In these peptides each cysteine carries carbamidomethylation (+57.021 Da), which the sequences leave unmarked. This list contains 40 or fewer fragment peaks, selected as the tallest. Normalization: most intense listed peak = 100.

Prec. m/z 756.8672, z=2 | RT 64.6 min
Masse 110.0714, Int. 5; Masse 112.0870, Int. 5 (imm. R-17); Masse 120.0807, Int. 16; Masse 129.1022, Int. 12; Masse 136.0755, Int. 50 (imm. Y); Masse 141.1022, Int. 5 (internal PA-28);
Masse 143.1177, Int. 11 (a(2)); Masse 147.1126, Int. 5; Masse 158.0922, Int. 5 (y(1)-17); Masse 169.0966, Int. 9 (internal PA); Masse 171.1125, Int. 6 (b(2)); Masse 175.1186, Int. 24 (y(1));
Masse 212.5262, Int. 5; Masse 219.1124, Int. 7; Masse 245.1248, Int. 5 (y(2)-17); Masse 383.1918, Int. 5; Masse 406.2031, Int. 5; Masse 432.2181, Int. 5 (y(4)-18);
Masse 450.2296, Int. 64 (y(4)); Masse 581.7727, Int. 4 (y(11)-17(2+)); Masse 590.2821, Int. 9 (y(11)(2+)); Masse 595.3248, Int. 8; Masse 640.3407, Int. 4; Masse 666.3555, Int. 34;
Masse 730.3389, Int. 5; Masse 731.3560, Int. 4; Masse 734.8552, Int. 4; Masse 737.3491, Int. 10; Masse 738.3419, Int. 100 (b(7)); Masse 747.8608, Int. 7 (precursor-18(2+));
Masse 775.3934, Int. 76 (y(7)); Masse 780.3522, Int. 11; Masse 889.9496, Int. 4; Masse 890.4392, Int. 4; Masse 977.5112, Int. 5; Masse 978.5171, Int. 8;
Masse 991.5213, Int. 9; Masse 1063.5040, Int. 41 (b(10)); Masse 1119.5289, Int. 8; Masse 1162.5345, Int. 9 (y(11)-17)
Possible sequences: {"GIYPAVDPLDSTSR with a sodium ion in place of a proton (+21.982 Da) (unlocalised)": "low"}
Observed mass: 1511.720 Da

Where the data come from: Sample species: Hyphomicrobium sp. MC8b. Recorded for this sample: strain: MC8b; material: cells; medium: mineral minimal medium; time: exponential phase; genome: PRJEB40967. Peptides were generated by digestion with trypsin. These spectra were measured on Q Exactive HF.